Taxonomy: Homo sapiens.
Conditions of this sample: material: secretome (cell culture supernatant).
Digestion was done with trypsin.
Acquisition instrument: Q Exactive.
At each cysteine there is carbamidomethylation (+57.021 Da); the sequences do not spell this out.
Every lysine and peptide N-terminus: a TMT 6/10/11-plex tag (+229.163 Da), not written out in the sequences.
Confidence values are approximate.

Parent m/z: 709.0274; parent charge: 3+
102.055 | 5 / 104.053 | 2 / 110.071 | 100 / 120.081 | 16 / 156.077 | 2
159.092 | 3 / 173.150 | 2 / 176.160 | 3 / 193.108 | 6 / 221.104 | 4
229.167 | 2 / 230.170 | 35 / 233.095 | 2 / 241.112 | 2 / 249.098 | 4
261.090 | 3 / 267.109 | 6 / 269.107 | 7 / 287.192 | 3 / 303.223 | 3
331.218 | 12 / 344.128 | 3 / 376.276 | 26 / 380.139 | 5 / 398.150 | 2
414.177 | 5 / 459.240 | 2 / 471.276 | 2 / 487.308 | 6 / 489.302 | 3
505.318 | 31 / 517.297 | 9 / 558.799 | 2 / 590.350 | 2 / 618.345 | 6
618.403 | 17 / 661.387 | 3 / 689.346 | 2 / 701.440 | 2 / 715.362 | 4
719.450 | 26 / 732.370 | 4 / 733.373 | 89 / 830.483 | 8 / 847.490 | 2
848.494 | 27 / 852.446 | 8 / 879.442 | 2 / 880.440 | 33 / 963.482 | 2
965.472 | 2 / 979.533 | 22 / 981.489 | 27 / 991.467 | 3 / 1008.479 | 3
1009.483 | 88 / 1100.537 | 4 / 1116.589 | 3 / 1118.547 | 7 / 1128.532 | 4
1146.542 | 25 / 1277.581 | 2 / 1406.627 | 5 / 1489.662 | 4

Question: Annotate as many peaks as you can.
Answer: 376.276 (y1 +K), 505.318 (y2 +E), 618.403 (y3 +I), 719.450 (y4 +T), 848.494 (y5 +E), 979.533 (y6 +M), 1116.589 (y7 +H), 558.799 (y7++), 331.218 (b1 +T), 517.297 (b2 +W), 618.345 (b3 +T), 733.373 (b4 +D), 880.440 (b5 +F), 1009.483 (b6 +E), 1146.542 (b7 +H), 1277.581 (b8 +M), 1406.627 (b9 +E), 487.308 (y2-H2O), 701.440 (y4-H2O), 830.483 (y5-H2O), 715.362 (b4-H2O), 991.467 (b6-H2O), 1128.532 (b7-H2O), 1489.662 (b10-H2O), 303.223 (a1), 489.302 (a2), 590.350 (a3), 852.446 (a5), 981.489 (a6), 1118.547 (a7), 233.095 (int ME-CO), 241.112 (int HM-CO), 249.098 (int EH-H2O), 261.090 (int ME), 267.109 (int EH), 269.107 (int HM), 380.139 (int EHM-H2O), 398.150 (int EHM), 414.177 (int FEH), 102.055 (immonium E), 104.053 (immonium M), 110.071 (immonium H), 120.081 (immonium F), 159.092 (immonium W), 230.170 (tag ion)

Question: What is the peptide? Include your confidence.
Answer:
1. TWTDFEHMETIEK (confidence 0.99)

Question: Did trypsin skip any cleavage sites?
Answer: No missed sites.

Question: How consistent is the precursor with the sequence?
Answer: Taking 709.0274 as the calculated m/z, the error equals 0.0 ppm.